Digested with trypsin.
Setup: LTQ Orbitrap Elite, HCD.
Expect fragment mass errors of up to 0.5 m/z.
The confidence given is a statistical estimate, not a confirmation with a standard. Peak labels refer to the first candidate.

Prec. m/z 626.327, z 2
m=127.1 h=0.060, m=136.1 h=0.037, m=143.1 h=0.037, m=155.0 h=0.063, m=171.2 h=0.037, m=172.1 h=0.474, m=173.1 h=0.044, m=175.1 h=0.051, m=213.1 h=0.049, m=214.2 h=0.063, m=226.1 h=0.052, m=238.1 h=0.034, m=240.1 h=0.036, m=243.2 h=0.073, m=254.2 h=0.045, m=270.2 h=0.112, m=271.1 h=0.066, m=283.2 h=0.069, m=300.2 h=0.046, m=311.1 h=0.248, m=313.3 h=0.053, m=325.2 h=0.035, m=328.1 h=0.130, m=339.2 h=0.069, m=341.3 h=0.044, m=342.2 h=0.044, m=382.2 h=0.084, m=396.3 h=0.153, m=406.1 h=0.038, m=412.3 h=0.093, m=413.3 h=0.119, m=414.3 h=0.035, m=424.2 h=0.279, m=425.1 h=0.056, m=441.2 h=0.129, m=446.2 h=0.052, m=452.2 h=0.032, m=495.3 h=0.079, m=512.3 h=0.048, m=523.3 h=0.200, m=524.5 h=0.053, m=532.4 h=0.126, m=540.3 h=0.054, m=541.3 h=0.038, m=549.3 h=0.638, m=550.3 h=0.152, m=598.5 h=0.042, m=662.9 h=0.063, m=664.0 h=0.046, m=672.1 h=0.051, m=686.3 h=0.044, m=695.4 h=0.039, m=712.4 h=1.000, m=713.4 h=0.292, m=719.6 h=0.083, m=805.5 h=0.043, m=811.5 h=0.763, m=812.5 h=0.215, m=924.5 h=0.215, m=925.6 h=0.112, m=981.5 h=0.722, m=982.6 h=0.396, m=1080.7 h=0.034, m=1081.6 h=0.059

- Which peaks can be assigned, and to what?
  175.1 y1; 452.2 y3; 549.3 y4; 712.4 y5; 811.5 y6; 924.5 y7; 981.5 y8; 1080.7 y9; 172.1 b2; 328.1 b4; 441.2 b5; 540.3 b6; 695.4 y5-NH3; 155.0 b2-NH3; 254.2 b3-NH3; 311.1 b4-NH3; 424.2 b5-NH3; 523.3 b6-NH3; 686.3 b7-NH3; 243.2 a3; 300.2 a4; 413.3 a5; 512.3 a6; 136.1 Imm-Y; 425.1 b5-NH3 13C; 550.3 y4 13C; 713.4 y5 13C; 812.5 y6 13C; 925.6 y7 13C; 982.6 y8 13C

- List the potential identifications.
  GNVGLVYPYNR [almost certain, 99%]

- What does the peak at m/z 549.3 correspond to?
  Identity of m/z 549.3: y4 - the last 4 residues (PYNR), charge 1+.

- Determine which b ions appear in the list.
  b2, b4, b5 and b6.